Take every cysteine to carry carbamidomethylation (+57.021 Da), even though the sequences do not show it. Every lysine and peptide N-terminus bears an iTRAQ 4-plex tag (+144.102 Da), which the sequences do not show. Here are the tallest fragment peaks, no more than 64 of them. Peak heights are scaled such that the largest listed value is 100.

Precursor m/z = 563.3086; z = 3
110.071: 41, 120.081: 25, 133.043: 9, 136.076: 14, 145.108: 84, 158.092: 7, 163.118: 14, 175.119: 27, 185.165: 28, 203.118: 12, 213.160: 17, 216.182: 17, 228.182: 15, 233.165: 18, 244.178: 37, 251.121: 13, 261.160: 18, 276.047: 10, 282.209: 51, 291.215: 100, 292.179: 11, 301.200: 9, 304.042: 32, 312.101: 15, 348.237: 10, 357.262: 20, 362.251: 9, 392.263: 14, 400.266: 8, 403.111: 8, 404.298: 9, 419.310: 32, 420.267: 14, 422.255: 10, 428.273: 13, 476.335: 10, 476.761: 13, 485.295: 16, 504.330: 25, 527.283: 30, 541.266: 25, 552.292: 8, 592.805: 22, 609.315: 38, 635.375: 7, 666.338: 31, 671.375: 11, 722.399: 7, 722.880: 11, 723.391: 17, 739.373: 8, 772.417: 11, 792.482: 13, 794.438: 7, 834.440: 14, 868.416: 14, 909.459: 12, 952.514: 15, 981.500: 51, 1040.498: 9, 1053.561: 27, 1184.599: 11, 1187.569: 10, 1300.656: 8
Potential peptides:
#1 VIFMTCNDKK: highly likely, 90%
Calculated mass: 1686.9163 Da | Intensity explained: 45% | Bond coverage: 8 of 9 | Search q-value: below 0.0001 | Protein: Inactive ribonuclease-like protein 10 (Rnase10, E9QPU5) | Protein positions: 231-240 | Species: Mus musculus | Neutral mass: 1686.904 Da | Stretches of unproven order: N7-D8
Ions assigned: 120.081 [immonium F], 133.043 [immonium C(cam)], 145.108 [whole tag], 216.182 [a1], 244.178 [b1], 282.209 [y2^2+], 291.215 [y1], 357.262 [b2], 476.335 [a3], 476.761 [y5^2+], 504.330 [b3], 527.283 [y6^2+], 592.805 [y7^2+], 635.375 [b4], 666.338 [y8^2+], 722.880 [y9^2+], 792.482 [y4], 952.514 [y5], 1053.561 [y6], 1184.599 [y7]

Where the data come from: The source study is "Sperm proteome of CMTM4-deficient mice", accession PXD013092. Sample organism: Mus musculus. Recorded for this sample: material: sperm; itraq mix: Cmtm4 knockout and wild type. The protease here was trypsin. Spectrometer: Q Exactive.